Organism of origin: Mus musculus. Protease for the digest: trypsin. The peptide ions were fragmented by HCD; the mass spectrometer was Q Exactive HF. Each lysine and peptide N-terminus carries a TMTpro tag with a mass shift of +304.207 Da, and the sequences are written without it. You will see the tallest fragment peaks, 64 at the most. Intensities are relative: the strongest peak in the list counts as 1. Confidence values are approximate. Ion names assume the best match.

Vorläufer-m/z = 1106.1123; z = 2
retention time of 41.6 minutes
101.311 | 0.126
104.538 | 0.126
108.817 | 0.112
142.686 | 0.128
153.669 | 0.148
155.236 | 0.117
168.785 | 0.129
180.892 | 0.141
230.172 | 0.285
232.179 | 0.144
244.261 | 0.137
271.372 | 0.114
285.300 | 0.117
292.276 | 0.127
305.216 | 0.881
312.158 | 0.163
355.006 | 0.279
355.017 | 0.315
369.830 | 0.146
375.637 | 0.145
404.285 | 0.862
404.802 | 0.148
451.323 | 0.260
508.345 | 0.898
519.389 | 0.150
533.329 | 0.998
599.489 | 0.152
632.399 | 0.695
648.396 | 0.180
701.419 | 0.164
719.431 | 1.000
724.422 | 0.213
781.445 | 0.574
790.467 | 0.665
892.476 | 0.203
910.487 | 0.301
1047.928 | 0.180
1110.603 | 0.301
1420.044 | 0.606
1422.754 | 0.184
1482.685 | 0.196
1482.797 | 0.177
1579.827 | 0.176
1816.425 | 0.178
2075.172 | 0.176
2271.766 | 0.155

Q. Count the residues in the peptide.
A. It has 16 residues.

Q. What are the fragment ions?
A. y1 +K 451.323, y2 +G 508.345, y4 +SE 724.422, y5 +G 781.445, y6 +E 910.487, y8 +SI 1110.603, y13 1579.827, b1 +V 404.285, b2 +E 533.329, b3 +V 632.399, b4 +S 719.431, b5 +A 790.467, y6-18 892.476, b4-18 701.419, internal-PDV 312.158, whole tag 305.216

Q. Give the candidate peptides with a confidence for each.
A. VEVSAPDVSIEGSEGK (prob. 0.99)

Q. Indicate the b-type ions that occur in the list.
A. b1, b2, b3, b4 and b5.